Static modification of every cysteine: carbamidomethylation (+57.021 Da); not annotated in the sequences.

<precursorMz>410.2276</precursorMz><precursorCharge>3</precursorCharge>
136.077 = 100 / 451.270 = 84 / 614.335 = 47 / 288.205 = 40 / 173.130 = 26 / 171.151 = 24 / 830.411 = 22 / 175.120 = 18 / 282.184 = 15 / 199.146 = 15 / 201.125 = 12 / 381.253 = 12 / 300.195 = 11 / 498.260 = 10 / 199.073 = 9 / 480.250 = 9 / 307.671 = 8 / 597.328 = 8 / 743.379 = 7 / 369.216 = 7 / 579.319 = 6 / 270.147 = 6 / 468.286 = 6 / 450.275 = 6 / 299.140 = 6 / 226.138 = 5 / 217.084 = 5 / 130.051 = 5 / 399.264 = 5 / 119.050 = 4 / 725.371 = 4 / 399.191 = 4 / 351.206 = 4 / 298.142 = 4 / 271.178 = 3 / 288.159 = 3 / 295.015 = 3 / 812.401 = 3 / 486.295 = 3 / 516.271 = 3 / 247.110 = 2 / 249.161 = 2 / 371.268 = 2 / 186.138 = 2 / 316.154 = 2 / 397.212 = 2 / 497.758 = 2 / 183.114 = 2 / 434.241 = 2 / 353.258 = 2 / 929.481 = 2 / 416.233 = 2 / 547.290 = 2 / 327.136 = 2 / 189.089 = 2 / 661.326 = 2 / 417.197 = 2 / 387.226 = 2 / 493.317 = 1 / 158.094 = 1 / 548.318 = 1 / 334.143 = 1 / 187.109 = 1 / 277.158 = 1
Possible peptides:
* VVTVSEYYLR (confidence 99%)
Mods: none; Formula: C57H89N13O17; Calculated mass: 1227.6499 Da; Explained intensity: 86%; Protein match: G-patch domain and KOW motifs-containing protein (GPKOW, Q92917); Residues: 281-290; Organism: Homo sapiens; Measured neutral mass: 1227.661 Da
What each peak is: {"Y immonium": 136.08, "y3": 451.27, "y4": 614.34, "y2": 288.21, "int(VT-CO)": 173.13, "a2": 171.15, "y6": 830.41, "y1": 175.12, "b3-H2O": 282.18, "b2": 199.15, "int(VT)": 201.13, "b4-H2O": 381.25, "b3": 300.20, "int(SE-H2O)": 199.07, "y4++": 307.67, "b6-H2O": 597.33, "y5": 743.38, "int(TVS-H2O)": 270.15, "b5-H2O": 468.29, "int(YY-CO)": 299.14, "y3++": 226.14, "int(SE)": 217.08, "b4": 399.26, "y5-H2O": 725.37, "int(VSE-H2O)": 298.14, "y2-NH3": 271.18, "int(TVS)": 288.16, "y6-H2O": 812.40, "b5": 486.30, "int(YL-CO)": 249.16, "a4": 371.27, "int(VSE)": 316.15, "int(VT-H2O)": 183.11, "y3-NH3": 434.24, "y7": 929.48, "int(YY)": 327.14, "int(SE-CO)": 189.09, "int(VTVS)": 387.23, "y1-NH3": 158.09, "int(VS)": 187.11, "int(YL)": 277.16}

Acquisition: The sample was obtained from Homo sapiens. The digest was prepared with trypsin. Fragmentation used: HCD.